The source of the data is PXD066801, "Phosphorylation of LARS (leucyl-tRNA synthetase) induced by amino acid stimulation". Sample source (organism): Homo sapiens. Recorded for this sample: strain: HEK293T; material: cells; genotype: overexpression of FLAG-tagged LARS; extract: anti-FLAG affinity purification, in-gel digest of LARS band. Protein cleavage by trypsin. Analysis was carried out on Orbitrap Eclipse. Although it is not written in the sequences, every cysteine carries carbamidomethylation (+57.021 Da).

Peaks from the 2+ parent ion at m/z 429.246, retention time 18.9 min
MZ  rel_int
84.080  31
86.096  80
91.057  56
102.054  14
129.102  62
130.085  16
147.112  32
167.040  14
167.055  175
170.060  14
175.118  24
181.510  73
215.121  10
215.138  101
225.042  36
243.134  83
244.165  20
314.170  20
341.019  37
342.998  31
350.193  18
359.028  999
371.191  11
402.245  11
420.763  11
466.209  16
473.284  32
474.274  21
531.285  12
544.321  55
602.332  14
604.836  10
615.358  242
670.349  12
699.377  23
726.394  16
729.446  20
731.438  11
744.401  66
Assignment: LEAAAQVR
Chance of being right: 0.99
Also possible: nothing close
Cleavages seen: 6 of 7
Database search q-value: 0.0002
Measured neutral mass: 856.477 Da
Residues whose order the peaks leave open: Q6-V7
What each peak is: 175.12: y1, 402.25: y3, 473.28: y4, 544.32: y5, 615.36: y6, 744.40: y7, 243.13: b2, 314.17: b3, 726.39: y7-18, 215.14: a2, 86.10: imm. L/I, 102.05: imm. E